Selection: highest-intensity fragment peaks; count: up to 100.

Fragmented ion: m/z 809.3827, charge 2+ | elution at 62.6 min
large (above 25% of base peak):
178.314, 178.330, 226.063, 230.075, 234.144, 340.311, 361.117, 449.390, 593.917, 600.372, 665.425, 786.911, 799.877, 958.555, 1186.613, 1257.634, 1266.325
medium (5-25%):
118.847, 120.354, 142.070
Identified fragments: 1257.634 (y12); 958.555 (y10); 1186.613 (y11); 230.075 (b2); 600.372 (y6); 361.117 (b3); 234.144 (y2)
Top hit: NDMAC[Nethylmaleimide]GSTIGPLVSK, 90%
Modifications: N-ethylmaleimide on C5
Molecular formula: C67H112N18O24S2
Error: -1.8 ppm
Cleavages seen: 6 of 14
Measured neutral mass: 1616.751 Da
Residues whose order the peaks leave open: N1-D2, G6-I9, G10-V13, S14-K15

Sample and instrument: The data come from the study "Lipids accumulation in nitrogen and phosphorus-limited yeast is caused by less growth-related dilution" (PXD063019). The study covers Yarrowia lipolytica and Rhodotorula toruloides. Recorded for this sample: strain: IFO0880; material: cells; method: label-free data-dependent acquisition, Orbitrap Fusion Lumos. Cleaved with trypsin. Ion dissociation was performed by HCD.